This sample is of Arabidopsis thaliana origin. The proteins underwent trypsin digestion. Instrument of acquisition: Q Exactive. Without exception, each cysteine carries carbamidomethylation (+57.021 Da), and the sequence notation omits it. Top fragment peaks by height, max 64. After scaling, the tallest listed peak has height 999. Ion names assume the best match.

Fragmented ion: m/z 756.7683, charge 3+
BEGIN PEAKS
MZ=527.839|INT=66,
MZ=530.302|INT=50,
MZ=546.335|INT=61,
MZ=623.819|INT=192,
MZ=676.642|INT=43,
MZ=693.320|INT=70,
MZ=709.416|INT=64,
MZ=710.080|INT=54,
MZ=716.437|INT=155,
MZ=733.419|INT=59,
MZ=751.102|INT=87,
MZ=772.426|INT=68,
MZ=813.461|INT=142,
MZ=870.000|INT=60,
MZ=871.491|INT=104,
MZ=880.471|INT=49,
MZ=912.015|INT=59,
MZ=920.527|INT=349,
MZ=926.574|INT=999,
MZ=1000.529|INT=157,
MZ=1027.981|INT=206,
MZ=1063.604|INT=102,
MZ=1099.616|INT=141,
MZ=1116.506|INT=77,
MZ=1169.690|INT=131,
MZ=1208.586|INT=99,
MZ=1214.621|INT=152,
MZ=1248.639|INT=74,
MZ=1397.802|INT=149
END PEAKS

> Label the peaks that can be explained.
y5 (546.335), y7 +GL (716.437), y9 +PL (926.574), y10++ +K (527.839), y11 +D (1169.690), y13 +EV (1397.802), y15++ +EV (813.461), y16++ +I (870.000), y17++ +T (920.527), y20++ +ASK (1063.604), b6 (530.302), b8 +IE (772.426), b9 +V (871.491), b10 +E (1000.529), b11 +V (1099.616), b12 +D (1214.621), y17-NH3++ (912.015), precursor-NH3+++ (751.102)

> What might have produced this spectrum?
AAASKTIEVEVDKPLGLTLGQK
Confidence in the match: 99%